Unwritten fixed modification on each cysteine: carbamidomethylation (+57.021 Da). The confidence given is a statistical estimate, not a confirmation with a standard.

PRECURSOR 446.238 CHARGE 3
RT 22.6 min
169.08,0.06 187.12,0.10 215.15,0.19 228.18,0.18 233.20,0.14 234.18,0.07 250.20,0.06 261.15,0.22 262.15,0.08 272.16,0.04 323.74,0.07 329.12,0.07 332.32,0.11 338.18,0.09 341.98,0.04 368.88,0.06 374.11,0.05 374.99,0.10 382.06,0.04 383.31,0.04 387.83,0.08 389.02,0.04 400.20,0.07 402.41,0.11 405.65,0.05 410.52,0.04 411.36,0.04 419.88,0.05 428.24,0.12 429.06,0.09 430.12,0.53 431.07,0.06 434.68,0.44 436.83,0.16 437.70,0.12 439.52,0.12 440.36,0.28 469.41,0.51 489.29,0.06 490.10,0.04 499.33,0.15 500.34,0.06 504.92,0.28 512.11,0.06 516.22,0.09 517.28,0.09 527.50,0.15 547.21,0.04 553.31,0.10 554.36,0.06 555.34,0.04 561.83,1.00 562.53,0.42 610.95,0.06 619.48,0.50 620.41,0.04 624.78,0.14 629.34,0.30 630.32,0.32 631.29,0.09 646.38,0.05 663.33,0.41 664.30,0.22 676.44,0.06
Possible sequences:
1. VDNAYKFPNLR (confidence 99%)
Intensity explained: 38%
Backbone bonds with an ion: 8 of 10
Annotated peaks:
169.08,0.06[?] 187.12,0.10[a2] 215.15,0.19[b2] 228.18,0.18[?] 233.20,0.14[?] 234.18,0.07[?] 250.20,0.06[?] 261.15,0.22[?] 262.15,0.08[?] 272.16,0.04[?] 323.74,0.07[y5^2+] 329.12,0.07[b3] 332.32,0.11[?] 338.18,0.09[?] 341.98,0.04[?] 368.88,0.06[?] 374.11,0.05[?] 374.99,0.10[?] 382.06,0.04[?] 383.31,0.04[?] 387.83,0.08[y6^2+] 389.02,0.04[?] 400.20,0.07[b4] 402.41,0.11[y3] 405.65,0.05[?] 410.52,0.04[?] 411.36,0.04[?] 419.88,0.05[b7^2+] 428.24,0.12[?] 429.06,0.09[?] 430.12,0.53[?] 431.07,0.06[?] 434.68,0.44[?] 436.83,0.16[?] 437.70,0.12[?] 439.52,0.12[?] 440.36,0.28[precursor-H2O^3+] 469.41,0.51[y7^2+] 489.29,0.06[?] 490.10,0.04[?] 499.33,0.15[y4] 500.34,0.06[y4 M+1] 504.92,0.28[y8^2+] 512.11,0.06[?] 516.22,0.09[?] 517.28,0.09[?] 527.50,0.15[?] 547.21,0.04[?] 553.31,0.10[?] 554.36,0.06[?] 555.34,0.04[?] 561.83,1.00[y9^2+] 562.53,0.42[?] 610.95,0.06[?] 619.48,0.50[y10^2+] 620.41,0.04[?] 624.78,0.14[?] 629.34,0.30[?] 630.32,0.32[?] 631.29,0.09[?] 646.38,0.05[y5] 663.33,0.41[?] 664.30,0.22[?] 676.44,0.06[?]

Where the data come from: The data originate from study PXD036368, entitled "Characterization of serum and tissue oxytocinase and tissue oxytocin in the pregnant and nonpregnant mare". Derived from Equus caballus. Digestion protease: trypsin. Tandem mass spectra were obtained on Orbitrap Fusion. Low-resolution MS/MS; allow 0.5 m/z on fragment masses.